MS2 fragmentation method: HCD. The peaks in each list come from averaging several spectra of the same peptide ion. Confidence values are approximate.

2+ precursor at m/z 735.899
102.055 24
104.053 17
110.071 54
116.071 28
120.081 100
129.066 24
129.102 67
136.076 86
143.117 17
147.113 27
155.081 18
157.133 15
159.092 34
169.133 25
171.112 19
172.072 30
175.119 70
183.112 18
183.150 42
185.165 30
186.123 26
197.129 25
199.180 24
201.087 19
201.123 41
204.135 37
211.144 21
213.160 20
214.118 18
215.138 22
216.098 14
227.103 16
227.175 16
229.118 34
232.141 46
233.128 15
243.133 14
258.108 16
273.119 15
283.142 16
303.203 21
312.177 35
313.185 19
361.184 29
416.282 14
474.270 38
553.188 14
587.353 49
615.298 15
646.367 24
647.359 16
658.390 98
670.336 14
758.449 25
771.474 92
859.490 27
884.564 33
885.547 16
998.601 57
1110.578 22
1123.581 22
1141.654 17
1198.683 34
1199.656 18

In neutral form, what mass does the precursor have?
The m/z less the proton mass (1.00728), all multiplied by 2, is 1469.783 Da.

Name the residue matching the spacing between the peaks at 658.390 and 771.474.
The gap comes to 113.084. The residue that fits is leucine or isoleucine (L/I), residue mass 113.084.

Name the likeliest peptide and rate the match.
GNTGE[+14.0157]NLLALLEGR, firm

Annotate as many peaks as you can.
102.055 (Imm-E); 172.072 (b2); 175.119 (y1); 232.141 (y2); 273.119 (b3); 361.184 (y3); 474.270 (y4); 587.353 (y5); 658.390 (y6); 771.474 (y7); 884.564 (y8); 998.601 (y9); 1141.654 (y10); 1198.683 (y11)

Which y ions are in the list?
y1, y2, y3, y4, y5, y6, y7, y8, y9, y10 and y11.

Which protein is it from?
Small ribosomal subunit protein uS4 (rpsD, P0A7V8), residues 84 to 97.